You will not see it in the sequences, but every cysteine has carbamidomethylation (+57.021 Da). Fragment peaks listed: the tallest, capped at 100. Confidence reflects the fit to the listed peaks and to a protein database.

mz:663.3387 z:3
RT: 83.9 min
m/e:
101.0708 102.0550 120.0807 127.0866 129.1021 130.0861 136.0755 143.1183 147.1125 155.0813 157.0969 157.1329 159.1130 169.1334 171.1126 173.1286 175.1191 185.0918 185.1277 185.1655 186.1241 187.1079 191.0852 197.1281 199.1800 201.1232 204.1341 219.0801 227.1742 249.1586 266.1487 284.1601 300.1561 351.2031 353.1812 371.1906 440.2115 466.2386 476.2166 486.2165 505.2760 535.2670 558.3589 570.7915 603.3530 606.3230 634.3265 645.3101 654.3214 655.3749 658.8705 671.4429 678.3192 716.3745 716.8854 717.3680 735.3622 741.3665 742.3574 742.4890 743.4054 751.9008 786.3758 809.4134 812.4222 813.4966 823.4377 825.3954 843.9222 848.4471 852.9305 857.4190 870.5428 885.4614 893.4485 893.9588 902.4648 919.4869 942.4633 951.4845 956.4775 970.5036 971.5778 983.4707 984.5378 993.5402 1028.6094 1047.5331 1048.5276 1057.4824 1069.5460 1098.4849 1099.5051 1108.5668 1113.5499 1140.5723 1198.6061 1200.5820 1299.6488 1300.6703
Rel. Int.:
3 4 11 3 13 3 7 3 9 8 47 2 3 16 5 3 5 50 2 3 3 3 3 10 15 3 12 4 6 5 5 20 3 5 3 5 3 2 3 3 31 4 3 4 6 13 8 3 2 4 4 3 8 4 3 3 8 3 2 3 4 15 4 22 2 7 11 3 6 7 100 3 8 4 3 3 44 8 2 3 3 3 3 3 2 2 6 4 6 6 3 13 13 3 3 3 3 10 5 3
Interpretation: SPVSDADRIQALETPGFGK
Estimated confidence: almost certain
Competing matches: none in contention
Modifications: none
Monoisotopic mass: 1987.0011 Da
Mass error: -3.4 ppm
Explained intensity: 66%
Cleavages seen: 14 of 18
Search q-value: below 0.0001
Order not fixed by the main ion series: A6-D7, R8-Q10, P15-G16
Fragment assignments: 147.1125 [y1], 204.1341 [y2], 351.2031 [y3], 505.2760 [y5], 606.3230 [y6], 735.3622 [y7], 848.4471 [y8], 919.4869 [y9], 658.8705 [y12++], 751.9008 [y14++], 809.4134 [y15++], 852.9305 [y16++], 902.4648 [y17++], 634.3265 [y18+++], 185.0918 [b2], 284.1601 [b3], 371.1906 [b4], 486.2165 [b5], 535.2670 [b10++], 1140.5723 [b11], 129.1021 [y1-H2O], 130.0861 [y1-NH3], 186.1241 [y2-H2O], 187.1079 [y2-NH3], 843.9222 [y16-H2O++], 893.9588 [y17-NH3++], 266.1487 [b3-H2O], 353.1812 [b4-H2O], 157.0969 [a2], 127.0866 [PG-CO internal], 155.0813 [PG internal], 157.1329 [AL-CO internal], 169.1334 [PV-CO internal], 185.1277 [AL internal], 197.1281 [PV internal], 101.0708 [imm Q], 102.0550 [imm E], 120.0807 [imm F]
Likely interfering peptide: M[+15.9949]ADGIGYPVM[+15.9949]LK (2+), giving 219.0801 [b2], 603.3530 [y5], 823.4377 [y7], 993.5402 [y9], 1108.5668 [y10]

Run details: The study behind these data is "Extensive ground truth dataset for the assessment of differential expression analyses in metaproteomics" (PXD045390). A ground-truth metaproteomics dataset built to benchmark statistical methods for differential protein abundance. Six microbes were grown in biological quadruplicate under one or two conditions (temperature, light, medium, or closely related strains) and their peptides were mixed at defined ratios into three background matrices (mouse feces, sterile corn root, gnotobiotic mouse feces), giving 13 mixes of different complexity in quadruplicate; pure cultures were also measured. For digestion, trypsin was used. Measured on Orbitrap Exploris 480 (HCD).